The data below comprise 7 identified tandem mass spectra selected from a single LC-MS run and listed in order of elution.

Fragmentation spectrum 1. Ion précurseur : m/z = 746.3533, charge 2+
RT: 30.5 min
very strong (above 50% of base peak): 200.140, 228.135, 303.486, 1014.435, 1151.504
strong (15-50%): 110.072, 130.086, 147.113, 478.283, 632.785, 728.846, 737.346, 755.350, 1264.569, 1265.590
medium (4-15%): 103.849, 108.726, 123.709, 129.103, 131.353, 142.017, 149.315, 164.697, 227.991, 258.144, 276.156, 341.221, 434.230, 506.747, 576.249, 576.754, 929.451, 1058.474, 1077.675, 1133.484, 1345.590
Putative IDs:
- NIIHGSDAVESAEK with a sodium ion in place of a proton (+21.982 Da); the site is not settled, 90%
Neutral mass: 1490.692 Da
Annotated peaks: {"imm. H": 110.07, "y1-H2O": 129.10, "y1-NH3": 130.09, "y1": 147.11, "a2": 200.14, "b2": 228.14, "y2-H2O": 258.14, "y2": 276.16, "b3": 341.22, "y4": 434.23, "b4": 478.28, "y11^2": 576.25, "y11^2+i": 576.75, "y12^2": 632.79, "b7": 737.35, "y7": 755.35, "y10": 1014.44, "b10": 1058.47, "y11-H2O": 1133.48, "y11": 1151.50, "y12": 1264.57, "b13": 1345.59}

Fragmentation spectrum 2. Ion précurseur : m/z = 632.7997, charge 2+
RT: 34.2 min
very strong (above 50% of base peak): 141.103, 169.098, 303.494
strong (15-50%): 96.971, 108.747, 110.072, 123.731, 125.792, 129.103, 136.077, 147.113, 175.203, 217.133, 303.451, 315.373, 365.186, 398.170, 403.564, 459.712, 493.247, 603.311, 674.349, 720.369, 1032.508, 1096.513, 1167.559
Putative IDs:
- PANDFNIQM[+15.9949]AK, 90%
Modified residues: oxidation on M9; Formula: C54H85N15O18S; Calculated mass: 1263.5918 Da; Bond coverage: 7 of 10; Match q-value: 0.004; Neutral mass: 1263.585 Da; Order not fixed by the main ion series: N3-D4, N6-I7, M9-A10
Annotated peaks: {"y1-H2O": 129.10, "a2": 141.10, "y1": 147.11, "b2": 169.10, "y3": 365.19, "b4": 398.17, "y4": 493.25, "y6": 720.37, "y9": 1096.51, "y10": 1167.56}

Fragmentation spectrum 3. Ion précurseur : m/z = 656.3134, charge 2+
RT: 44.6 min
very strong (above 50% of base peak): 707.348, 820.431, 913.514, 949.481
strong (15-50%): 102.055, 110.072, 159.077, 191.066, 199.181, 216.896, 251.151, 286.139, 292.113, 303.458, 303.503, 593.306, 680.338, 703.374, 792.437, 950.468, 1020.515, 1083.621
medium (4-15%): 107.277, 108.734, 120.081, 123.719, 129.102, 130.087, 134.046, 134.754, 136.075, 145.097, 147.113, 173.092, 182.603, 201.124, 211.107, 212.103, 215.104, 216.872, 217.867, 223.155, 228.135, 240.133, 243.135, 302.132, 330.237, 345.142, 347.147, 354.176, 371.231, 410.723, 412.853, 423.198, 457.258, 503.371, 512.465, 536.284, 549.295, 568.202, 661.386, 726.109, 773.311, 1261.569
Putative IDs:
- HLGDLGNIEATGD, 99%
Modified residues: none; Formula: C54H86N16O22; Calculated mass: 1310.6103 Da; Bond coverage: 10 of 12; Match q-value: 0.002; Neutral mass: 1310.612 Da; Order not fixed by the main ion series: H1-L2, G3-D4
Annotated peaks: {"imm. E": 102.06, "imm. H": 110.07, "y1": 134.05, "internal AT-CO": 145.10, "internal TG": 159.08, "internal AT": 173.09, "y2": 191.07, "a2": 223.16, "internal NI": 228.14, "internal IE": 243.14, "b2": 251.15, "internal LGD": 286.14, "y3": 292.11, "y4-H2O": 345.14, "b7^2": 354.18, "b8^2": 410.72, "b4": 423.20, "b5": 536.28, "b6": 593.31, "b7": 707.35, "a8": 792.44, "b8": 820.43, "b9": 949.48, "b10": 1020.52}

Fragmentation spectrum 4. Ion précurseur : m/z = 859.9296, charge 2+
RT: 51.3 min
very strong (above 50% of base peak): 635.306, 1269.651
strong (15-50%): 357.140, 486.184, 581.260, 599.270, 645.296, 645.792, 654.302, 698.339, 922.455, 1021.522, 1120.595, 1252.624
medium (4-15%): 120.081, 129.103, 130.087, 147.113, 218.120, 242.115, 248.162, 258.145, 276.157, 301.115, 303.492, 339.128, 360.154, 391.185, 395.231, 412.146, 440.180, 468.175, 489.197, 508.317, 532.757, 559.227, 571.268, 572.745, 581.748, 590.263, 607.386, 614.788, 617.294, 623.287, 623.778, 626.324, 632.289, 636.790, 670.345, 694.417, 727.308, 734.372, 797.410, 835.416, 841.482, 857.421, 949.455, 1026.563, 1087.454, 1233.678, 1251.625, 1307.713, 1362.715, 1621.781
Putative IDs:
- PGSDEIVVSTVPFDEK, 99%
Modified residues: none; Formula: C76H119N17O28; Calculated mass: 1717.8410 Da; Bond coverage: 13 of 15; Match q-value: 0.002; Neutral mass: 1717.845 Da; Order not fixed by the main ion series: G2-S3, P12-F13
Annotated peaks: {"imm. F": 120.08, "y1-H2O": 129.10, "y1-NH3": 130.09, "y1": 147.11, "b3": 242.12, "y2-H2O": 258.15, "y2": 276.16, "b4-H2O": 339.13, "b4": 357.14, "y3": 391.19, "b5-H2O": 468.18, "b5": 486.18, "internal PFDE": 489.20, "b6-H2O": 581.26, "b6": 599.27, "y5-H2O": 617.29, "y5": 635.31, "a7": 670.35, "b7": 698.34, "y6": 734.37, "b8": 797.41, "y7": 835.42, "y8": 922.46, "y9": 1021.52, "y10": 1120.60, "y11": 1233.68, "y12": 1362.72, "y15": 1621.78}

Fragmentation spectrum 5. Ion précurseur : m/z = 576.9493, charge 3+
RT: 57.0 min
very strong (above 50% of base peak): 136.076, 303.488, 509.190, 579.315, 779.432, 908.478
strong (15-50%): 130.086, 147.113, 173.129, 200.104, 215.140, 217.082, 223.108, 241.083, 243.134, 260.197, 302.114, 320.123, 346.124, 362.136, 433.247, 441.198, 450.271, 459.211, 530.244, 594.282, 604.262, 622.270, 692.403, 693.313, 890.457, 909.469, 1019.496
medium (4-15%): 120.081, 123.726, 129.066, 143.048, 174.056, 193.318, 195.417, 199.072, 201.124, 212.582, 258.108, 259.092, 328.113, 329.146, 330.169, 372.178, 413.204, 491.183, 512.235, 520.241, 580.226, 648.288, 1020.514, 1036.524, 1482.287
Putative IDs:
- YSEELAQESLEW[+3.9949]IK, 90%
Modified residues: oxidation to kynurenine on W12; Formula: C77H117N17O28; Calculated mass: 1727.8254 Da; Bond coverage: 10 of 13; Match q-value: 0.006; Neutral mass: 1727.826 Da; Order not fixed by the main ion series: Y1-E4
Annotated peaks: {"y1-NH3": 130.09, "imm. Y": 136.08, "y1": 147.11, "internal SL-CO": 173.13, "internal SE-H2O": 199.07, "internal AQ": 200.10, "internal SL": 201.12, "internal EL-CO": 215.14, "internal SE": 217.08, "a2": 223.11, "internal EE-H2O": 241.08, "internal EL": 243.13, "internal QE": 258.11, "internal EE": 259.09, "y2": 260.20, "internal EW[+3.9949]-H2O": 302.11, "internal EW[+3.9949]": 320.12, "internal SEE-H2O": 328.11, "internal AQE": 329.15, "internal ESL": 330.17, "internal SEE": 346.12, "b3-H2O": 362.14, "internal EEL": 372.18, "y3-NH3": 433.25, "y3": 450.27, "internal SEEL": 459.21, "b4-H2O": 491.18, "b4": 509.19, "internal SLEW[+3.9949]": 520.24, "y4": 579.32, "a5": 594.28, "b5-H2O": 604.26, "b5": 622.27, "y5": 692.40, "b6": 693.31, "y6": 779.43, "y7-H2O": 890.46, "y7": 908.48, "y8-NH3": 1019.50, "y8": 1036.52}

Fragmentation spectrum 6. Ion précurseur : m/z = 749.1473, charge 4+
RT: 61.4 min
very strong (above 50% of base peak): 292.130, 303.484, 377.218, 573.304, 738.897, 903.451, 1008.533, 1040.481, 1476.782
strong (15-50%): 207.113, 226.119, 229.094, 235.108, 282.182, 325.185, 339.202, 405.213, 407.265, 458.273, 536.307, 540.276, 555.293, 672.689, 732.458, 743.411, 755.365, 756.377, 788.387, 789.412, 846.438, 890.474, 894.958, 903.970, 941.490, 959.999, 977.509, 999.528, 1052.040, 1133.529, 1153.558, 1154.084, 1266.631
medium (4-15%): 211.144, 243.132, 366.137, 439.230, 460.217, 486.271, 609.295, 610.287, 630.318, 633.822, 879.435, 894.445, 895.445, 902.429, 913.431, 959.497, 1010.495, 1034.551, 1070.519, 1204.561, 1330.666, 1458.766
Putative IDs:
- YAGIPALGFSPINNTPILLHDHDEFLK via the M+1 peak, 99%
Modified residues: none; Formula: C140H210N34O39; Calculated mass: 2991.5494 Da; Bond coverage: 19 of 26; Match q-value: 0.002; Neutral mass: 2992.560 Da (M+1 peak); Order not fixed by the main ion series: Y1-A2, P5-A6, P16-I17, H20-D21, H22-D23, F25-K27
Annotated peaks: {"a2": 207.11, "internal IP": 211.14, "internal NN": 229.09, "b2": 235.11, "internal IPA": 282.18, "b3": 292.13, "internal PIN": 325.19, "internal AGIP": 339.20, "a4": 377.22, "b4": 405.21, "y3": 407.27, "internal PINN": 439.23, "internal PALGF": 486.27, "y4": 536.31, "internal PINNT": 540.28, "b6-H2O": 555.29, "b6": 573.30, "y10^2": 633.82, "y17^3": 672.69, "y12^2": 738.90, "b8": 743.41, "y6": 788.39, "y13^2": 789.41, "y14^2": 846.44, "b9": 890.47, "y15-H2O^2": 894.45, "y15-NH3^2": 894.96, "y15^2": 903.45, "b10-H2O": 959.50, "y16^2": 960.00, "b10": 977.51, "y17-H2O^2": 999.53, "y17^2": 1008.53, "y8": 1040.48, "y18^2": 1052.04, "y9": 1153.56, "y20^2": 1154.08, "y10": 1266.63, "y12-H2O": 1458.77, "y12": 1476.78}

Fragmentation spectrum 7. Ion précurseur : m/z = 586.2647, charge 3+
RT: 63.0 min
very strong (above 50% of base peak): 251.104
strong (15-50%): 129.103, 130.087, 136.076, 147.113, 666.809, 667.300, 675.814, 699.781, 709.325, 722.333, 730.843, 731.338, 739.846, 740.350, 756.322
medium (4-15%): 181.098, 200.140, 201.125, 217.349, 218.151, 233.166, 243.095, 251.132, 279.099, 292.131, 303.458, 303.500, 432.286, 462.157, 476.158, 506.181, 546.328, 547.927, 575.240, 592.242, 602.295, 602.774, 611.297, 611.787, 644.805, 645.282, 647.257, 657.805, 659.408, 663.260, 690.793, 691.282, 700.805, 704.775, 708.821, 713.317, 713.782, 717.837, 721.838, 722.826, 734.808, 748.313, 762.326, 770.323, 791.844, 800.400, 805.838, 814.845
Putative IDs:
- DYQETFEFINTLAK with a calcium ion in place of two protons (+37.947 Da) (unlocalised), 90%
Neutral mass: 1755.772 Da
Annotated peaks: {"y1-H2O": 129.10, "y1-NH3": 130.09, "imm. Y": 136.08, "y1": 147.11, "y2-H2O": 200.14, "y2-NH3": 201.13, "y2": 218.15, "a2": 251.10, "b2": 279.10, "internal YQ": 292.13, "y4": 432.29, "y5": 546.33, "y13^3": 547.93, "y10-H2O^2": 602.30, "y10-NH3^2": 602.77, "y10^2": 611.30, "y6": 659.41, "y11-H2O^2": 666.81, "y11-NH3^2": 667.30, "y11^2": 675.81, "y12-H2O^2": 730.84, "y12-NH3^2": 731.34, "y12^2": 739.85, "y12^2+i": 740.35}

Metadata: The analysed material came from Drosophila melanogaster. Conditions of this sample: material: cultured cells; medium: Schneider's Drosophila medium; time: 48 h. Digestion: trypsin. The peptide ions were fragmented by HCD; the mass spectrometer was Q Exactive HF.